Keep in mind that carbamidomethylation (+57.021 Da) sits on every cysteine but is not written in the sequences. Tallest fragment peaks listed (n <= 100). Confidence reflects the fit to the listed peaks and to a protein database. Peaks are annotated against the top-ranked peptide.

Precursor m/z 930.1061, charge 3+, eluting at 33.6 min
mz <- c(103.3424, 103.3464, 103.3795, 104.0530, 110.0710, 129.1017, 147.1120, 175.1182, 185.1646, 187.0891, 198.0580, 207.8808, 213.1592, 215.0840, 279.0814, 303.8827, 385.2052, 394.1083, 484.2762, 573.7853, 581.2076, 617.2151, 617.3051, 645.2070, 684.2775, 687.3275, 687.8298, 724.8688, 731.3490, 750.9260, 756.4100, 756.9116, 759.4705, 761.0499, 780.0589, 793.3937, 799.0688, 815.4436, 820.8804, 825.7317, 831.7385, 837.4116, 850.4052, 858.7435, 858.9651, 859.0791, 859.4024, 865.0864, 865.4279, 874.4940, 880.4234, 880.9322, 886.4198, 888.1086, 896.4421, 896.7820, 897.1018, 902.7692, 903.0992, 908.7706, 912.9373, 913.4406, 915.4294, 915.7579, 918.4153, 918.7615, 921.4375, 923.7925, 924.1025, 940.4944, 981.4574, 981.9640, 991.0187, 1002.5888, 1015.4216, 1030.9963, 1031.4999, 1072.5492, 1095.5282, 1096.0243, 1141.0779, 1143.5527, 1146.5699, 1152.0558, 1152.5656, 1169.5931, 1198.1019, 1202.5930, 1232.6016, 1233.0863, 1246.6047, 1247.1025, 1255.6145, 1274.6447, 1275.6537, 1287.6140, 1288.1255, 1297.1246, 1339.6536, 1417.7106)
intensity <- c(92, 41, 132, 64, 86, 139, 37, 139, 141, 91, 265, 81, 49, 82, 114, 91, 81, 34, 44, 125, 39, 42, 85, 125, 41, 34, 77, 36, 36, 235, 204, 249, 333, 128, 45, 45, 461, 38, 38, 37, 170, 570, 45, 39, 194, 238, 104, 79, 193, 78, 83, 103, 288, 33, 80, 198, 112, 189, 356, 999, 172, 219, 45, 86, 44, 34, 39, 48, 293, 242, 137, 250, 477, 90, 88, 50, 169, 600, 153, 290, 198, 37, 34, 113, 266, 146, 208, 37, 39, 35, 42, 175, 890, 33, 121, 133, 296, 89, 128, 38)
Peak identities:
- precursor-64^3, 908.7706
- y22^2, 1255.6145
- y18^2, 1072.5492
- y22^3, 837.4116
- y17^2, 991.0187
- y21^3, 799.0688
- y7, 759.4705
- precursor-18^3, 924.1025
- y23^3, 886.4198
- y16^2, 940.4944
- y13^2, 750.9260
- y21^2, 1198.1019
- y19^2, 1141.0779
- y15^2, 858.9651
- y22-17^2, 1247.1025
- y20^2, 1169.5931
- y1, 175.1182
- b6, 645.2070
- b2, 279.0814
- y9, 1002.5888
- b17^2, 1015.4216
- imm H, 110.0710
- b2-64, 215.0840
- y8, 874.4940
- imm M, 104.0530
- a6, 617.2151
- y22-18^2, 1246.6047
- b6-64, 581.2076
- y14^2, 815.4436
- b3, 394.1083
What it could be:
1. MM[Oxidation]N[Deamidated]GGHYTYSENRVEKDGLILTSR (low)
2. M[Oxidation]MN[Deamidated]GGHYTYSENRVEKDGLILTSR (low)
The site of the modification is ambiguous.
From protein: Parkinson disease protein 7 (PARK7, Q99497); Location: 133-156; Protein's organism: Homo sapiens; Neutral mass: 2787.296 Da

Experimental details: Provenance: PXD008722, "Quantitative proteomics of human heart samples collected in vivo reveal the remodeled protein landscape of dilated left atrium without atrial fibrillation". This sample is of Homo sapiens origin. Recorded for this sample: material: right atrium biopsy; clinical group: mitral valve regurgitation; fraction: 9. Proteins were proteolysed with trypsin. Mass spectrometer: Q Exactive. Fragmentation method: HCD.